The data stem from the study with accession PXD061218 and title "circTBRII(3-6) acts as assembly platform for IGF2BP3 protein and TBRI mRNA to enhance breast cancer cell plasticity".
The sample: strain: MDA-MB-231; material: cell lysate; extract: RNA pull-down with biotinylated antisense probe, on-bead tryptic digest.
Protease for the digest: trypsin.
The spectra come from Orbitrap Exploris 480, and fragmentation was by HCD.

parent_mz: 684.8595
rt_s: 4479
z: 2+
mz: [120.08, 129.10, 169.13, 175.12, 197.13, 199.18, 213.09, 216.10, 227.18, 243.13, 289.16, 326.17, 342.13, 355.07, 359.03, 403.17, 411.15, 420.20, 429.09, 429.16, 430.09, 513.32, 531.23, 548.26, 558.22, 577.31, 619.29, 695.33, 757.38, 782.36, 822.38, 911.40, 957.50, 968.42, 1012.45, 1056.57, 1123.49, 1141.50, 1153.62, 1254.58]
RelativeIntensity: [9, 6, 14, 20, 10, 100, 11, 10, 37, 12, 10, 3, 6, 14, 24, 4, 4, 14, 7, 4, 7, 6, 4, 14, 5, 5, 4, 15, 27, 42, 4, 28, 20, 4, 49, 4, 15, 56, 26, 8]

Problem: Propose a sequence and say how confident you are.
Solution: SQPVSLPEELNR
Est. probability: 0.99

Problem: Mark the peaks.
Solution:
y1: 175.12
b2: 216.10
y2: 289.16
y10++: 577.31
y6: 757.38
y8: 957.50
y9: 1056.57
y10: 1153.62

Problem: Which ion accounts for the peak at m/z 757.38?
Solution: m/z 757.38 is assigned as y6, that is, the last 6 residues (PEELNR), charge 1+.

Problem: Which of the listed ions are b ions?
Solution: b2.

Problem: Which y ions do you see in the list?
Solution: y1, y2, y6, y8, y9 and y10.

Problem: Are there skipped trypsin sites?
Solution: There are none.